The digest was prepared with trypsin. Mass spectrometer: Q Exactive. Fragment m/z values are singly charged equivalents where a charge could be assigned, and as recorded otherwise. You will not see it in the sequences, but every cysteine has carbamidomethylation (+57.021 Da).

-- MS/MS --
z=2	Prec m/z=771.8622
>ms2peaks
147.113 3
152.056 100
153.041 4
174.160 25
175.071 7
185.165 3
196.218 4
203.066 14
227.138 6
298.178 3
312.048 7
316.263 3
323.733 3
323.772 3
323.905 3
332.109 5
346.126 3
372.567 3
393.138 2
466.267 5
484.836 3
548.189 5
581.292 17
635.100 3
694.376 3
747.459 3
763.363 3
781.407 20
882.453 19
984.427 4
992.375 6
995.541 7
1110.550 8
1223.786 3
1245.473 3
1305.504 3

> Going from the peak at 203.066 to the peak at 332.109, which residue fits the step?
The gap comes to 129.043. The residue that fits is glutamate (E), residue mass 129.043.

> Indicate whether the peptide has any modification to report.
Yes, the peptide has deamidation on N10.

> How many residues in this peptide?
It has 14 residues.

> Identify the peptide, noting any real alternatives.
SDETDLTSLN(deam)GYVK 99%

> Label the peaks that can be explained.
y7 781.41
y8 882.45
y5 581.29
b2 203.07
y10 1110.55
y9 995.54
a2 175.07
y4 466.27
b5 548.19
b3 332.11
y6 694.38
y1 147.11
int. DET 346.13

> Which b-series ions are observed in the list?
b2, b3 and b5.

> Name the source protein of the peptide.
Acyl-coenzyme A oxidase acox-1.2 (acox-1.2, O62137), residues 472 to 485.

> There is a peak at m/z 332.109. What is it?
Assignment for m/z 332.109: b3, i.e. the first 3 residues (SDE), charge 1+.